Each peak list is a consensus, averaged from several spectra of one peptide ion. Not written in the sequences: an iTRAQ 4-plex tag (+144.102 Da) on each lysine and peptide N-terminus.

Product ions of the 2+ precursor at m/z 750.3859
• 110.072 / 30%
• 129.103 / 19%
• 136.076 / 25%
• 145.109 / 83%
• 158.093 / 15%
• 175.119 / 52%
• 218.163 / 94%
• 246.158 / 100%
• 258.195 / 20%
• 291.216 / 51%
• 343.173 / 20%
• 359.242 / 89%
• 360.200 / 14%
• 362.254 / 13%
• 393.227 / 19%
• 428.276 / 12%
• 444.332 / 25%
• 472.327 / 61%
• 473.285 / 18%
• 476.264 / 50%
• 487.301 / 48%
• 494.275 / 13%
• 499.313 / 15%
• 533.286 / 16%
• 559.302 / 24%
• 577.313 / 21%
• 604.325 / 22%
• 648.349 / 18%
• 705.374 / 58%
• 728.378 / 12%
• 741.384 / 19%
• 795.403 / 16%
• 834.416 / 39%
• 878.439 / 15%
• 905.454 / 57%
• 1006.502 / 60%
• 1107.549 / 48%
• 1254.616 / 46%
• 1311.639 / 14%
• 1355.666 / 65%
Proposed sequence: TFTTAETMLNAR
Conf.: near certain, 99%
Mods: only the fixed ones; Elemental formula: C61[13C]3H106N17[15N]O21S; Calculated mass: 1498.7572 Da; Bonds covered: 11 of 11; Order not fixed by the main ion series: none
What each peak is:
  246.158 b1
  218.163 a1
  145.109 intact tag
  1006.502 y9
  705.374 y6
  905.454 y8
  175.119 y1
  476.264 b3-H2O
  1107.549 y10
  1254.616 b10
  834.416 y7
  604.325 y5
  577.313 b4-H2O
  343.173 y3-NH3
  393.227 b2
  741.384 precursor-H2O^2
  473.285 y4
  648.349 b5-H2O
  795.403 b6
  158.093 y1-NH3
  878.439 b7-H2O
  360.200 y3
  494.275 b3

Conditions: Sample source (organism): Plasmodium falciparum. Peptides were fragmented with HCD.